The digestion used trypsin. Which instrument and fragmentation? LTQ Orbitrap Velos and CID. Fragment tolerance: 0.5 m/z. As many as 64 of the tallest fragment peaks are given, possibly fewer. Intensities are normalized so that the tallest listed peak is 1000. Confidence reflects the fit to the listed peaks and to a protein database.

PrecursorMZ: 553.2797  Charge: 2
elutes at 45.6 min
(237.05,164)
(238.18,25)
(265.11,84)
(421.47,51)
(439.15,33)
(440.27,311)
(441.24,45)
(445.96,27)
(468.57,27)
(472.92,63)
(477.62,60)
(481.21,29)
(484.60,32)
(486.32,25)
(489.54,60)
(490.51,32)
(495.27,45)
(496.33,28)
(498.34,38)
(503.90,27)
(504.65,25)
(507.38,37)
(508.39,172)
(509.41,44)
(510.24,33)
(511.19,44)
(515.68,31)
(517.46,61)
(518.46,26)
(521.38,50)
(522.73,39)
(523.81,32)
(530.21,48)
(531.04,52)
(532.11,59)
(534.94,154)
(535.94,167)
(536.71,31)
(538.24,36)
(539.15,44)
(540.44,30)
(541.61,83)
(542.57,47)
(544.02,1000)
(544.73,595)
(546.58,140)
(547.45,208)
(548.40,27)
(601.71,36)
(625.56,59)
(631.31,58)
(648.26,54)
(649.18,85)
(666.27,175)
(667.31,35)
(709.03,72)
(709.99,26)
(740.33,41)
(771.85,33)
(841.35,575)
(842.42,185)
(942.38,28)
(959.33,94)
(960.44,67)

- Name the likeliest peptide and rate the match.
  TYTDNAPPVK (confidence 99%)

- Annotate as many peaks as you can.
  - 237.05: a2
- 265.11: b2
- 440.27: y4
- 441.24: y4 isotope
- 481.21: b4
- 544.02: p-H2O^2+
- 648.26: b6-H2O
- 649.18: b6-NH3
- 666.27: b6
- 667.31: b6 isotope
- 740.33: y7
- 841.35: y8
- 842.42: y8 isotope
- 942.38: b9-NH3
- 959.33: b9
- 960.44: b9 isotope

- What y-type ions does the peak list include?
  y4, y7 and y8.

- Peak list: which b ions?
  b2, b4, b6 and b9.